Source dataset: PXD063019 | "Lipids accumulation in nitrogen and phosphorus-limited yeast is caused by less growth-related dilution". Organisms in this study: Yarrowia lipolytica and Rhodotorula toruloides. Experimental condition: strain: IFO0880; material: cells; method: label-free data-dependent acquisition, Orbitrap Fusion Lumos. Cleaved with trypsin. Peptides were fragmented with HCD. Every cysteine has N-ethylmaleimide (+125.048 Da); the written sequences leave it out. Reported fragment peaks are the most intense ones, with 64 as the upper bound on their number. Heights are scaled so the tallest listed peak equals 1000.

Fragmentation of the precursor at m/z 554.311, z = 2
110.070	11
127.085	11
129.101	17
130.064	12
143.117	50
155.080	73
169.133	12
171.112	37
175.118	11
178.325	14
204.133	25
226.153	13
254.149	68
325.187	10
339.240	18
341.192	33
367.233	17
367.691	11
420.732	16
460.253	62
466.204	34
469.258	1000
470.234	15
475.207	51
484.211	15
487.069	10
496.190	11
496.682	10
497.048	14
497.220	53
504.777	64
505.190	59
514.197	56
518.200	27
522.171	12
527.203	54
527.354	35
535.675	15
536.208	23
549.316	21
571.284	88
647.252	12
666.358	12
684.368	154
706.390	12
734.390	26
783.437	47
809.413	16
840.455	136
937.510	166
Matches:
  VAPGVLTEHGK (0.99)
Modifications: none
Molecular formula: C49H82N14O15
Calculated monoisotopic mass: 1106.6084 Da
Bond coverage: 9 of 10
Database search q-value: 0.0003
Stretches of unproven order: G10-K11
Peaks accounted for:
ion	m/z
Imm-H	110.07
int PG-CO	127.09
y1-H2O	129.10
a2	143.12
int PG	155.08
b2	171.11
y2	204.13
int PGV	254.15
b4	325.19
y3	341.19
int PGVL	367.23
y8^2	420.73
y9-H2O^2	460.25
y9^2	469.26
y4	470.23
y10^2	504.78
y5	571.28
y6-H2O	666.36
y6	684.37
y7	783.44
y8	840.46
y9	937.51